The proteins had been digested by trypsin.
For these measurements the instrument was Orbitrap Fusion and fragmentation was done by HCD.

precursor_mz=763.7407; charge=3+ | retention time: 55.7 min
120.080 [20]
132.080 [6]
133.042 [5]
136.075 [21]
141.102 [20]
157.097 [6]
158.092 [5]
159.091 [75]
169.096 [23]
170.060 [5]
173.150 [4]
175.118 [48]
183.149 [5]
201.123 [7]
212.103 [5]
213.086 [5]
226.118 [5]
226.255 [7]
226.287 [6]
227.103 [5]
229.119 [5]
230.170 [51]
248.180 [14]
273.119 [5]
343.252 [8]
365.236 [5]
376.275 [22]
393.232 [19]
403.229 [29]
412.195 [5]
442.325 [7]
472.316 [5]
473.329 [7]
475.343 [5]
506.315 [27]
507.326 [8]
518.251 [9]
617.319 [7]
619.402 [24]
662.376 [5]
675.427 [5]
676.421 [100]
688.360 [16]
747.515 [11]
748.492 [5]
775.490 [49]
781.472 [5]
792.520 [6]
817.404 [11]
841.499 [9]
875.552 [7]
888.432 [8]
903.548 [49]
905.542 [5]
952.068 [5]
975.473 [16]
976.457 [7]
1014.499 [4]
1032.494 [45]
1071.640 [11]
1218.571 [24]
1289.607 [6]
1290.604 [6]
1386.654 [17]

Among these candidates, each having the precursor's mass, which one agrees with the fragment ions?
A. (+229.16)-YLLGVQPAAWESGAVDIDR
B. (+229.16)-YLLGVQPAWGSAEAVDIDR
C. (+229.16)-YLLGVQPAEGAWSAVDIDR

Answer B: (+229.16)-YLLGVQPAWGSAEAVDIDR. In terms of matched b and y ions, the counts are 15 for A, 19 for B and 16 for C.

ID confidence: 99%
Peak assignments: Imm-Y 136.08, internal-PA-CO 141.10, internal-GV 157.10, y1-NH3+ 158.09, Imm-W 159.09, internal-PA 169.10, y1+ 175.12, internal-DI-CO 201.12, internal-QP 226.12, internal-DI 229.12, tag ion 230.17, y2-NH3+ 273.12, a1+ 365.24, b1+ 393.23, y3+ 403.23, internal-PAWG 412.20, b2+ 506.32, y4+ 518.25, y5+ 617.32, b3+ 619.40, b4+ 676.42, y6+ 688.36, b5+ 775.49, y7+ 817.40, a6+ 875.55, y8+ 888.43, b6+ 903.55, y9+ 975.47, y10+ 1032.49, b8+ 1071.64, y11+ 1218.57, y12+ 1289.61, y12+ isotope 1290.60, y13+ 1386.65